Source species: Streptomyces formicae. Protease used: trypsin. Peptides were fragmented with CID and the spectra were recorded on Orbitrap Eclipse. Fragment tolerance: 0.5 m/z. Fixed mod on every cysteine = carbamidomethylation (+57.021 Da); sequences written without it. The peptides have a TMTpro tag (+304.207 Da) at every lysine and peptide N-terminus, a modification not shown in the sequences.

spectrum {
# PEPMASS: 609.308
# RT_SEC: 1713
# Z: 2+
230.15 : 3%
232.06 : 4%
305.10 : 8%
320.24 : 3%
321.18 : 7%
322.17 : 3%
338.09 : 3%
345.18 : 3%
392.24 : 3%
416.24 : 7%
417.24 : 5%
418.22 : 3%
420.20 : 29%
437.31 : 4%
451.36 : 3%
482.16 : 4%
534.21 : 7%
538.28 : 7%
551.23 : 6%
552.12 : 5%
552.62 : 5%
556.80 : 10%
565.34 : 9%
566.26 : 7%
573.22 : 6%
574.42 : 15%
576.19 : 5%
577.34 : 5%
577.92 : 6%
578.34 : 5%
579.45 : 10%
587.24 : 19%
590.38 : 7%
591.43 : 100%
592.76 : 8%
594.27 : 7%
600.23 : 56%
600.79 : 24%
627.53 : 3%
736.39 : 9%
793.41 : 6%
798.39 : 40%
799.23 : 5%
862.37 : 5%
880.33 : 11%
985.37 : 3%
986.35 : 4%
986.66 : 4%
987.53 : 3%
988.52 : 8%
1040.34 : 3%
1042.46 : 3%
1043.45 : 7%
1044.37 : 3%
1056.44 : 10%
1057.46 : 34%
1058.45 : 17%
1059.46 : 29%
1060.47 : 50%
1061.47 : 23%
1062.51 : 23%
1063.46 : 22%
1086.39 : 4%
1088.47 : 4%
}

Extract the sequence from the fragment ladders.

Precursor at m/z 609.308 and 2+, hence neutral mass 1216.601 Da.

Beginning at water plus a proton (19.018), read the y ions from the C-terminus:
y2 338.09: +319.07 = possibly R + Y (order not shown)
y4 482.16: +144.07 = possibly G + S (order not shown)
y(n) 798.39: +316.23 = possibly C(+57.02) + R (order not shown)
Gap between the last y ion and the whole peptide (MH+): 419.22 = D with the terminal +304.21

b ladder, read from the N-terminal end, beginning with a proton (1.007):
b1 420.20: +419.19 = D with the terminal +304.21
b(n) 736.39: +316.19 = possibly C(+57.02) + R (order not shown)
b(n) 793.41: +57.02 = G
b(n) 880.33: +86.92 = S
b(n) 1043.45: +163.12 = Y
Delta mass, final b ion to full peptide (MH+ minus water): 156.15 = R

Together the steps give D[316.19]GSYR, with each open stretch written as its mass.

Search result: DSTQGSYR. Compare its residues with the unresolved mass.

316.19: STQ, 316.138 by calculation
Peptide mass: 1216.601 Da (calculated).

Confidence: fairly confident
Fragment matches: 320.24 = y2-H2O, 321.18 = y2-NH3, 338.09 = y2, 392.24 = a1, 420.20 = b1, 482.16 = y4, 590.38 = b3-H2O, 600.23 = prec-H2O^2, 736.39 = b4, 793.41 = b5, 798.39 = y7, 799.23 = y7 iso1, 862.37 = b6-H2O, 880.33 = b6, 1043.45 = b7, 1044.37 = b7 iso1